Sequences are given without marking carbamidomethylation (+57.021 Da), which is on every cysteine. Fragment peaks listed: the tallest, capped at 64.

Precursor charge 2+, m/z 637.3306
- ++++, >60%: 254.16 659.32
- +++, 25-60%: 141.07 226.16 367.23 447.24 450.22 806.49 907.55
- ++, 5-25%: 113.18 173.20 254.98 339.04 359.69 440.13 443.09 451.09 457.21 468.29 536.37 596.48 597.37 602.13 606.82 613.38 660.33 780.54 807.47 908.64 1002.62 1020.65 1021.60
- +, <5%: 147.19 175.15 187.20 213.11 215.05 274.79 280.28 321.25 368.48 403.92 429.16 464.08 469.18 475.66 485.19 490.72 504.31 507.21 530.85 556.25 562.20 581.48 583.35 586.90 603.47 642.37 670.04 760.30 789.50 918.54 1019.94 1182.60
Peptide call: [+43.0058]-PILTFPDGNTR (85%)
Modifications: carbamylation on the N-terminus
Elemental formula: C56H88N16O18
Precursor mass error: +0.3 ppm
Bonds covered: 8 of 10
From protein: Threonine--tRNA ligase (thrS, A0A2N9AS65)
Precursor neutral mass: 1272.647 Da
Peak identities:
a1	113.18
b1	141.07
y1	175.15
a2	226.16
b2	254.16
b3	367.23
y4-H2O	429.16
y4	447.24
b4-H2O	450.22
b4-H2O isotope	451.09
b4	468.29
b4 isotope	469.18
y5	562.20
b5-H2O	597.37
y6-NH3	642.37
y6	659.32
y6 isotope	660.33
y7	806.49
y7 isotope	807.47
y8	907.55
y8 isotope	908.64
y9	1020.65

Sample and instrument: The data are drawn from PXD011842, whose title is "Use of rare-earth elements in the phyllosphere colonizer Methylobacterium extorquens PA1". The specimen is from Methylorubrum extorquens PA1. Recorded for this sample: strain: PA1; material: bacterial cells. The protein sample was treated with trypsin for digestion. Fragmentation by HCD; spectra measured on Orbitrap Fusion. The fragment scans are low resolution (about ±0.5 m/z).